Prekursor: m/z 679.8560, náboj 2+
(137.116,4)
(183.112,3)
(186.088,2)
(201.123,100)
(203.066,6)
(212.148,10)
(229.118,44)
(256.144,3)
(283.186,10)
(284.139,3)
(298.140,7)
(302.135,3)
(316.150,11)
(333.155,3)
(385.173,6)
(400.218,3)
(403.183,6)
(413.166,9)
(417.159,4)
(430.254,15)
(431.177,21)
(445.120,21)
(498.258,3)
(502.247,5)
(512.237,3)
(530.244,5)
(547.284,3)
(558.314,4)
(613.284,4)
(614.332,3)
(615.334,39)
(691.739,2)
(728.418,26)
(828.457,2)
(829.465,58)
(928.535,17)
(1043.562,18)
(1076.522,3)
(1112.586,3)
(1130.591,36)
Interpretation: DLSDVTLGQFAGK[Label:13C(6)15N(2)] (99%)
Matched intensity: 90% | Backbone bonds with an ion: 10 of 12 | Protein match: Thiol peroxidase (tpx, P0A864) | Position in protein: 34-46 | Residues the ladder does not order: D1-L2, G12-K13
Assignments:
137.116	y1-H2O
186.088	GQ internal
201.123	a2
203.066	SD internal
212.148	y2
229.118	b2
283.186	y3
298.140	b3-H2O
302.135	SDV internal
316.150	b3
333.155	GQF internal
400.218	TLGQ internal
403.183	a4
413.166	b4-H2O
430.254	y4
431.177	b4
502.247	a5
512.237	b5-H2O
530.244	b5
558.314	y5
613.284	b6-H2O
615.334	y6
728.418	y7
829.465	y8
928.535	y9
1043.562	y10
1076.522	b10
1112.586	y11-H2O
1130.591	y11

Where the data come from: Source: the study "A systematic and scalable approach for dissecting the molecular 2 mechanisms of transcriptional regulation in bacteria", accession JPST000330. The sample derives from Escherichia coli. The study combines massively parallel reporter assays, DNA affinity chromatography with SILAC mass spectrometry, and information-theoretic modelling to dissect bacterial promoters in Escherichia coli. Promoter DNA regions, such as those of dgoR and purT, are used as baits to identify the transcription factors that bind them, with scrambled DNA as a control. Proteolytic enzyme: trypsin. Precursors were fragmented using HCD; instrument: LTQ Orbitrap Elite.